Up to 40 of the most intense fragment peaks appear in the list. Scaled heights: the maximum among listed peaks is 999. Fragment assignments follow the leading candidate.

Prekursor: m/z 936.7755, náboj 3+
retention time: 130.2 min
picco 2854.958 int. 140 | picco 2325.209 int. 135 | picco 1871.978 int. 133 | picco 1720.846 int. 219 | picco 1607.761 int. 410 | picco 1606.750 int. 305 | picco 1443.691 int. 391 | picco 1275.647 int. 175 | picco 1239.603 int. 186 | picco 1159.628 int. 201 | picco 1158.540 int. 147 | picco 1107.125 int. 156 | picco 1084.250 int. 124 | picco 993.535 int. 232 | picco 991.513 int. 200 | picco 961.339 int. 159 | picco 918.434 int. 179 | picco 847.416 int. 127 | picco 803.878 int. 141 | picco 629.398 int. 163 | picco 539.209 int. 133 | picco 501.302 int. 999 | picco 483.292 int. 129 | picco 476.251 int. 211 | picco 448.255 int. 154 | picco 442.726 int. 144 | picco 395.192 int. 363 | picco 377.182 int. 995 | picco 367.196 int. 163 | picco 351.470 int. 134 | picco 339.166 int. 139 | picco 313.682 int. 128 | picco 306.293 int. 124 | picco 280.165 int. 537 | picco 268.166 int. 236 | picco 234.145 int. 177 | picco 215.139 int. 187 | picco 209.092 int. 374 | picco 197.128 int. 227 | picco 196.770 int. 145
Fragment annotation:
m/z 501.302: y5
m/z 377.182: b4-H2O
m/z 280.165: a3
m/z 1607.761: y14 13C
m/z 1443.691: y13
m/z 209.092: b2
m/z 395.192: b4
m/z 1606.750: y14
m/z 268.166: int(PGL)
m/z 993.535: y9
m/z 197.128: int(PV)
m/z 476.251: b5-H2O
m/z 1239.603: y11
m/z 234.145: y2
m/z 367.196: a4
m/z 629.398: y6
m/z 803.878: y14²⁺
m/z 483.292: y5-H2O
Putative peptide: [Gln->pyro-Glu]-QPVSVGGSGSSYIYGFMDSNYKPGLSK
Probability correct: 0.90
Other possibilities: nothing close
Molecular formula: C126H186N30O41S | Calculated monoisotopic mass: 2807.3112 Da | Mass error: -2.3 ppm | Bonds covered: 9 of 26 | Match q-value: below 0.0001 | Order not shown by the fragments: Q1-P2, V3-S4, V5-I13, G15-F16, M17-D18, S19-Y21, P23-L25, S26-K27

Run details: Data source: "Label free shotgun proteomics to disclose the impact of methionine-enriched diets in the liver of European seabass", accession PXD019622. The biological source of the sample is Dicentrarchus labrax. Sample conditions: material: liver; time: 85 days of feeding. The protease here was trypsin. These spectra were measured on Q Exactive.